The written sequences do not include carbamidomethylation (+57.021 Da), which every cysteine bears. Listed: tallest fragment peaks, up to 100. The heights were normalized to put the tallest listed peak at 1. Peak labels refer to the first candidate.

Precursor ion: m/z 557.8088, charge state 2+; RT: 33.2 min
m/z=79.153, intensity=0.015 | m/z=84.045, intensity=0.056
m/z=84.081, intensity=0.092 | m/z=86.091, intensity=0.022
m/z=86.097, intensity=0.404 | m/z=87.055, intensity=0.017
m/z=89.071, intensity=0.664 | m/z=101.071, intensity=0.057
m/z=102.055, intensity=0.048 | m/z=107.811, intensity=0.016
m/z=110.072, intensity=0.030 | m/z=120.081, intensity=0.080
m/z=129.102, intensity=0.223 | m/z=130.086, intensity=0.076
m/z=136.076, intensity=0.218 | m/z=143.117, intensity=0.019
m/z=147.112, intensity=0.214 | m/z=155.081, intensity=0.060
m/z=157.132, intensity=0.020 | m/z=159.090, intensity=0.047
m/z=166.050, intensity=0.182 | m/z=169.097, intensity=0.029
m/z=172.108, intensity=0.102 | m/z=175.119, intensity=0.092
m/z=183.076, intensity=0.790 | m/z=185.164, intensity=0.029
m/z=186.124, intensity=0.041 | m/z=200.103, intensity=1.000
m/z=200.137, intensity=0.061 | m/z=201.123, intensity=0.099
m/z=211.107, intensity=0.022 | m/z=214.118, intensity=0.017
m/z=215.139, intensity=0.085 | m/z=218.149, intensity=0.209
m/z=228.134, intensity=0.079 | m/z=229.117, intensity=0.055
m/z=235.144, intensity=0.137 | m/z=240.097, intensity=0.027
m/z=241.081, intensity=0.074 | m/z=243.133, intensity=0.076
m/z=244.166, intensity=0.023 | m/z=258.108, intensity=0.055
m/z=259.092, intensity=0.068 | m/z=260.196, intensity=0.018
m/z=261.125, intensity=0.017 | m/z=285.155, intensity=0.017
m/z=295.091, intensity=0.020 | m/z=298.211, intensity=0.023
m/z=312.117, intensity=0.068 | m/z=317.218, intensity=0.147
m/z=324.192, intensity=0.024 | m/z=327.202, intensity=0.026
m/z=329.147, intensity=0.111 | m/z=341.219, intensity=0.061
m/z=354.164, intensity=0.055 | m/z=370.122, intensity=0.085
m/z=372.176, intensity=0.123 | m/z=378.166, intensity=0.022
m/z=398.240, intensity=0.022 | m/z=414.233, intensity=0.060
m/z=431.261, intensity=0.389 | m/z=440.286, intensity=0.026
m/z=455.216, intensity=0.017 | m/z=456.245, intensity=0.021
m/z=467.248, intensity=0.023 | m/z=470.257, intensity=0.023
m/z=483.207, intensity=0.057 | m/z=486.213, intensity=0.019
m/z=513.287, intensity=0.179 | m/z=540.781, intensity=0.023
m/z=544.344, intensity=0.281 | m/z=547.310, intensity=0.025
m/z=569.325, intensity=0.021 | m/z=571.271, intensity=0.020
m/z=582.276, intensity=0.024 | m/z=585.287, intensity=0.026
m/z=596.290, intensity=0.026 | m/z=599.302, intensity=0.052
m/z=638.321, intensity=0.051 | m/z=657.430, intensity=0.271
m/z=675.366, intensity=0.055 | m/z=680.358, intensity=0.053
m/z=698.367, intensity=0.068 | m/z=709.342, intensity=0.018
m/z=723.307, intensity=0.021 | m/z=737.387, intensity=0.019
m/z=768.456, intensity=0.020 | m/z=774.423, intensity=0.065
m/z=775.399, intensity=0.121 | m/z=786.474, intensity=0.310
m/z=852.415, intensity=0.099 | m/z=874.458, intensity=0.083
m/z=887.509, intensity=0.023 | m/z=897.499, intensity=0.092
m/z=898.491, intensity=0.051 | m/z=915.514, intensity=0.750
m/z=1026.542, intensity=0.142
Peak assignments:
147.112	y1 +K
218.149	y2 +A
317.218	y3 +V
431.261	y4 +N
544.344	y5 +I
657.430	y6 +L
786.474	y7 +E
915.514	y8 +E
200.103	b2 +AQ
329.147	b3 +E
571.271	b5 +EL
129.102	y1-H2O
130.086	y1-NH3
200.137	y2-H2O
201.123	y2-NH3
414.233	y4-NH3
768.456	y7-H2O
897.499	y8-H2O
898.491	y8-NH3
1026.542	y9-NH3
513.287	y9-H2O²⁺
183.076	b2-NH3
312.117	b3-NH3
172.108	a2
186.124	int. NV-CO
214.118	int. NV
215.139	int. EL-CO
228.134	int. IN
240.097	int. QE-H2O
241.081	int. EE-H2O
243.133	int. EL
258.108	int. QE
259.092	int. EE
285.155	int. NVA
327.202	int. INV
341.219	int. LIN
354.164	int. EEL-H2O
372.176	int. EEL
398.240	int. INVA
440.286	int. LINV
470.257	int. ELIN
84.045	immonium E-H2O
84.081	immonium K-NH3
86.097	immonium L/I
87.055	immonium N
101.071	immonium Q
102.055	immonium E
Proposed peptide: AQEELINVAK
Probability correct: 0.99
Calculated monoisotopic mass: 1113.6030 Da
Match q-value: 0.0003

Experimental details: Enzymatic digestion was performed using trypsin. Which instrument? Q Exactive HF.